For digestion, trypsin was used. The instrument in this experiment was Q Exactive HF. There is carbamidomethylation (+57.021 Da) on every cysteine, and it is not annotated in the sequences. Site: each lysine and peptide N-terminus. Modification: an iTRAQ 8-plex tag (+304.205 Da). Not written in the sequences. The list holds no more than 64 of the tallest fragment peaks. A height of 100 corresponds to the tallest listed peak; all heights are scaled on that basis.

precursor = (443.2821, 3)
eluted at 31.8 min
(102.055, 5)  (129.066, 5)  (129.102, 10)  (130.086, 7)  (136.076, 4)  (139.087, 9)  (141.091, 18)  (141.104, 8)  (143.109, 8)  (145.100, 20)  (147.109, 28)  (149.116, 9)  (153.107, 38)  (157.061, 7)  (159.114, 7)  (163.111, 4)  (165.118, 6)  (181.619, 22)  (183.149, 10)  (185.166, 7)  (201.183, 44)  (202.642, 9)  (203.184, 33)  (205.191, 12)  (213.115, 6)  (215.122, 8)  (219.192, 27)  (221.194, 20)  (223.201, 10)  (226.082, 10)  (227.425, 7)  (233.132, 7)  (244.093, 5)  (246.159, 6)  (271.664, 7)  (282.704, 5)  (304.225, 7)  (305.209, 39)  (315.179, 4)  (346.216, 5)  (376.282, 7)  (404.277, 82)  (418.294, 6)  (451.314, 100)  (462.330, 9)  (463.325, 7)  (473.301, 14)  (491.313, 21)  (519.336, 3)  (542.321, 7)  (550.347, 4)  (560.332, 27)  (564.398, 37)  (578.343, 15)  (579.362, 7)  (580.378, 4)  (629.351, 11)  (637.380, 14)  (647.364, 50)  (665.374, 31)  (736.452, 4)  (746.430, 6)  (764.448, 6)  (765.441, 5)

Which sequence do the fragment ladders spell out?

For precursor m/z 443.2821 and charge 3+: neutral mass 1326.824 Da.

b ions read from the N-terminal end; the starting point is a proton (1.007):
b1 404.277: +403.270 = V with the terminal +304.21
b2 491.313: +87.036 = S
b3 578.343: +87.030 = S
b4 665.374: +87.031 = S
b5 764.448: +99.074 = V
Whole peptide (MH+, less water) minus the last b ion: 545.37 = perhaps K(+304.21) + L/I (order unknown)

Partial sequence: VSSSV<gap 545.37>.

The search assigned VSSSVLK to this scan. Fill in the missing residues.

The gap of 545.37 is LK(+304.21), calculated 545.384.
The peptide's calculated mass is 1326.833 Da.

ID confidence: near certain
Interpreted peaks: 451.314 y(1), 564.398 y(2), 282.704 y(2)²⁺, 404.277 b(1), 491.313 b(2), 578.343 b(3), 665.374 b(4), 764.448 b(5), 473.301 b(2)-H2O, 560.332 b(3)-H2O, 647.364 b(4)-H2O, 746.430 b(5)-H2O, 376.282 a(1), 463.325 a(2), 550.347 a(3), 637.380 a(4), 736.452 a(5), 305.209 cleaved tag